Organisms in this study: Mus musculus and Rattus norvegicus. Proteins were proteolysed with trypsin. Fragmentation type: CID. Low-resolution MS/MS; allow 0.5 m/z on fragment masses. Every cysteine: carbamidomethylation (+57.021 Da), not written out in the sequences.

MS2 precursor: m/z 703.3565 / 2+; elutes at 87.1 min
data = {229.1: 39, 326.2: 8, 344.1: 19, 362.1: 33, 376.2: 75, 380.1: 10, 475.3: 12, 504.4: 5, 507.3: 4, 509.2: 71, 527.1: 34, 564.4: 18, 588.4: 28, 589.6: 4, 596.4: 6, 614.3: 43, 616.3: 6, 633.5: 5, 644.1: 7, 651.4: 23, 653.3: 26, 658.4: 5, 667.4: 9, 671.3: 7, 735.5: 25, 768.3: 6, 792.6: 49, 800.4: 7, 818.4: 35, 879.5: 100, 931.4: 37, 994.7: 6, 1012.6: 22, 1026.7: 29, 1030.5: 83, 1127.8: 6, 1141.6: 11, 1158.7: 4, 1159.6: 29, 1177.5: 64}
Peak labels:
- y2, 229.1
- y3, 376.2
- y4, 475.3
- y5, 588.4
- y6, 735.5
- y7, 792.6
- y8, 879.5
- y9, 1026.7
- y10, 1127.8
- b3, 380.1
- b4, 527.1
- b5, 614.3
- b6, 671.3
- b7, 818.4
- b8, 931.4
- b9, 1030.5
- b10, 1177.5
- b3-H2O, 362.1
- b4-H2O, 509.2
- b5-H2O, 596.4
- b6-H2O, 653.3
- b7-H2O, 800.4
- b9-H2O, 1012.6
- b10-H2O, 1159.6
Suggested sequence: [Formyl]-YSTFSGFLVFPL
Certainty: likely
Next best: YS[Formyl]TFSGFLVFPL, long shot
Neutral mass: 1404.698 Da